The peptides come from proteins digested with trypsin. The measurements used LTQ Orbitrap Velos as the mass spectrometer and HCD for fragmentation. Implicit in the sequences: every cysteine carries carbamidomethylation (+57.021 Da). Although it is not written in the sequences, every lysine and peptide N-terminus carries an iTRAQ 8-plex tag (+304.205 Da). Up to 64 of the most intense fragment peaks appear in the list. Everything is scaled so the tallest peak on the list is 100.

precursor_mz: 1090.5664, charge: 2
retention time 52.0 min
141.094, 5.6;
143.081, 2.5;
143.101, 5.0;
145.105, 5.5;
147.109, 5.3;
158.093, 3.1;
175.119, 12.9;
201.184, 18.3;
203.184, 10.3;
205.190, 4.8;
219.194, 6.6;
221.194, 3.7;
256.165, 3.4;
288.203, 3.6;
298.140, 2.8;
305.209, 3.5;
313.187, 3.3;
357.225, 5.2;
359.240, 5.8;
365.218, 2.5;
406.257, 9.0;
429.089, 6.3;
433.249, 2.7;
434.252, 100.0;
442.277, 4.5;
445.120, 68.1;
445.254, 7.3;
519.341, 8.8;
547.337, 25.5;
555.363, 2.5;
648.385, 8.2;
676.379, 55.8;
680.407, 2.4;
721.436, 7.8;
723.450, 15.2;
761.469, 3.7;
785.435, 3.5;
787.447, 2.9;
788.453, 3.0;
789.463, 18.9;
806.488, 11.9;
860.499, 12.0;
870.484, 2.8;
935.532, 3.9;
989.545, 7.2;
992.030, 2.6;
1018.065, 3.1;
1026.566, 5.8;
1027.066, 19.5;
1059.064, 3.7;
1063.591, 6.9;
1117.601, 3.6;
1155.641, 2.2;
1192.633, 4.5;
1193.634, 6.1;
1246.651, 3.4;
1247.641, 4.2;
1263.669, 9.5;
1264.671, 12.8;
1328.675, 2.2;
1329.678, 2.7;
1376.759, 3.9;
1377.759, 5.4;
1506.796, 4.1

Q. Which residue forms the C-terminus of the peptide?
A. Arginine, R.

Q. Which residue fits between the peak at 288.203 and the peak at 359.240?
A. The gap comes to 71.037. The residue that fits is alanine (A), residue mass 71.037.

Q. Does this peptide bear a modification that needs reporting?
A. Yes, report oxidation on M9 and oxidation on M13.

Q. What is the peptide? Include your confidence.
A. EIEIAEQEM[Oxidation]PALM[Oxidation]ALR
Estimated confidence: almost certain

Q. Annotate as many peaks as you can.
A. 158.093 [y1-NH3]; 175.119 [y1]; 288.203 [y2]; 305.209 [cleaved tag]; 359.240 [y3]; 406.257 [a1]; 434.252 [b1]; 442.277 [y4-CH4SO]; 519.341 [a2]; 547.337 [b2]; 555.363 [y5-CH4SO]; 648.385 [a3]; 676.379 [b3]; 723.450 [y7-CH4SO]; 761.469 [a4]; 787.447 [y7]; 789.463 [b4]; 860.499 [b5]; 870.484 [y8-CH4SO]; 989.545 [b6]; 1117.601 [b7]; 1246.651 [b8]; 1247.641 [b8 13C]; 1329.678 [b9-CH4SO]

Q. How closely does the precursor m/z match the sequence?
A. The calculated m/z is 1090.5658, so the error is +0.5 ppm.

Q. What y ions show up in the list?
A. y1, y2, y3 and y7.

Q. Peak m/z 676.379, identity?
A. Ion: b3. m/z: 676.379. Corresponds to the first 3 residues (EIE), charge 1+.

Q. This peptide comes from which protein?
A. Adenosylhomocysteinase-like 2 (Ahcyl2, A0A8I6ABA9, Rattus norvegicus), residues 238 to 253.